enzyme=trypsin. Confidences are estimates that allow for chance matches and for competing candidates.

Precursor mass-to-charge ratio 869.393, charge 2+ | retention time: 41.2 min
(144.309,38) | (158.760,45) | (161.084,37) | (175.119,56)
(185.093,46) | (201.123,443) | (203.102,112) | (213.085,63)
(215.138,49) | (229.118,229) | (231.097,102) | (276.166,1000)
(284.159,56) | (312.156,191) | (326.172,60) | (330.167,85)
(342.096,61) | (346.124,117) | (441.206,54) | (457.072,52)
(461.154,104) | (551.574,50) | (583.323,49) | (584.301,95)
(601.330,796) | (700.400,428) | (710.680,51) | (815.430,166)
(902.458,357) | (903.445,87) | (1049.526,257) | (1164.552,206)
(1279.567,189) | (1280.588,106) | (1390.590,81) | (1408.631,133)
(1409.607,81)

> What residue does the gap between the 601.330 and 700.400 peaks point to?
The distance between the peaks is 99.070, which fits the residue mass of valine (V), 99.068.

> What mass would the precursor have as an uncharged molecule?
That works out to 1736.771 Da: (m/z − 1.00728) × 2.

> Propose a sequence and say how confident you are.
DLTEDDFSDVPLDTR 99%

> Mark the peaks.
175.119  y1
201.123  a2
203.102  int(TE-CO)
215.138  int(LT)
229.118  b2
231.097  int(TE)
276.166  y2
312.156  b3-H2O
326.172  int(PLD)
330.167  b3
346.124  int(TED)
461.154  int(TEDD)
583.323  y5-H2O
584.301  y5-NH3
601.330  y5
700.400  y6
815.430  y7
902.458  y8
1049.526  y9
1164.552  y10
1408.631  y12

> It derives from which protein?
Small ribosomal subunit protein mS35 (RSM24, Q03976), residues 264 to 278.

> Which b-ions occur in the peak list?
b2 and b3.